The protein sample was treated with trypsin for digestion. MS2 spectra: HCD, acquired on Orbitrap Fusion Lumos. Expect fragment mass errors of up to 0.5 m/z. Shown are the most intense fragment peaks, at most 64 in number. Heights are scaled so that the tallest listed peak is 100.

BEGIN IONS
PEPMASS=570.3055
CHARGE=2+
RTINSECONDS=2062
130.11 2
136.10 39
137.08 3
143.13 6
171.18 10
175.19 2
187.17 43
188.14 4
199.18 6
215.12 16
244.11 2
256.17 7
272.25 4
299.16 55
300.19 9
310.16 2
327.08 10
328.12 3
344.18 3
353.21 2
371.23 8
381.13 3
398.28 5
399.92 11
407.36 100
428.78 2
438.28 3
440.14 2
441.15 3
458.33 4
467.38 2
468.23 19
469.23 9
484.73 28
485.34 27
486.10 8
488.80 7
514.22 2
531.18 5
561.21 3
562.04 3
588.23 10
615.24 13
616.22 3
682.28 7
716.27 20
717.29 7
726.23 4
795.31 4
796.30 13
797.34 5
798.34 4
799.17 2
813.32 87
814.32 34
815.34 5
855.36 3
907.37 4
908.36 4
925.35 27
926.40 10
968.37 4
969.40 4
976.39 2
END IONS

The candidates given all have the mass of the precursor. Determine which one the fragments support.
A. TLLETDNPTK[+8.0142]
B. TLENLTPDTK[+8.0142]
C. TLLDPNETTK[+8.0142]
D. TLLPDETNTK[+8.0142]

Which one? B, TLENLTPDTK[+8.0142].

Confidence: near certain, 99%
Assignments:
y2 256.17
y3 371.23
y4 468.23
y6 682.28
y7 796.30
y8 925.35
b2 215.12
b3 344.18
b4 458.33
y3-H2O 353.21
y8-H2O 907.37
b3-NH3 327.08
b4-H2O 440.14
b4-NH3 441.15
b9-NH3 968.37
a2 187.17
y7 isotope 797.34
y8 isotope 926.40